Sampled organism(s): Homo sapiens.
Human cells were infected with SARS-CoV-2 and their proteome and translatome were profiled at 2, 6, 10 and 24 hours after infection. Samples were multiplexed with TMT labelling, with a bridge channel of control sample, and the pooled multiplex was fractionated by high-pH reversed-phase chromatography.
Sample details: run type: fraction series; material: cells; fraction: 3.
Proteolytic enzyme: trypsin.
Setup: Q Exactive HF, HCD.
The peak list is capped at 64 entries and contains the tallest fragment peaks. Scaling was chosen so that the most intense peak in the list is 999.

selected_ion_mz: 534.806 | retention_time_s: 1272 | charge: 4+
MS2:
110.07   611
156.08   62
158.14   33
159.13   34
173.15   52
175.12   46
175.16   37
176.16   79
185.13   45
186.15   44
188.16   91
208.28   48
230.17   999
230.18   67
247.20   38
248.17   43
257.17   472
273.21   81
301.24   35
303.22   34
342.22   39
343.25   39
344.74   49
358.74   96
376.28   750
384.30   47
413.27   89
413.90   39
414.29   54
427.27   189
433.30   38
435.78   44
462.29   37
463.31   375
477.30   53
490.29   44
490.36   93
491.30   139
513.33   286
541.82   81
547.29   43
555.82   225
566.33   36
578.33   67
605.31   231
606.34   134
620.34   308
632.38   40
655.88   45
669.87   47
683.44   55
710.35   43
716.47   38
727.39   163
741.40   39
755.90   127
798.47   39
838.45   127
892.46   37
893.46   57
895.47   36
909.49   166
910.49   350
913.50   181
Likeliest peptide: [+229.1629]-K[+229.1629]EHQEEVDGLHK[+229.1629]
Confidence: almost certain, 99%
Modifications: a TMT 6/10/11-plex tag on the N-terminus, a TMT 6/10/11-plex tag on K1 and a TMT 6/10/11-plex tag on K12
Intensity explained: 57%
Protein match: Keratin, type I cytoskeletal 20 (KRT20, P35900)
Protein's organism: Homo sapiens
Annotation: 110.07 -> immonium H, 230.17 -> tag ion, 257.17 -> y2^2, 342.22 -> y4^2, 358.74 -> b2^2, 376.28 -> y1, 413.90 -> b6^3, 427.27 -> b3^2, 491.30 -> b4^2, 513.33 -> y2, 555.82 -> b5^2, 620.34 -> b6^2, 669.87 -> b7^2, 683.44 -> y4, 716.47 -> b2, 727.39 -> b8^2, 755.90 -> b9^2, 798.47 -> y5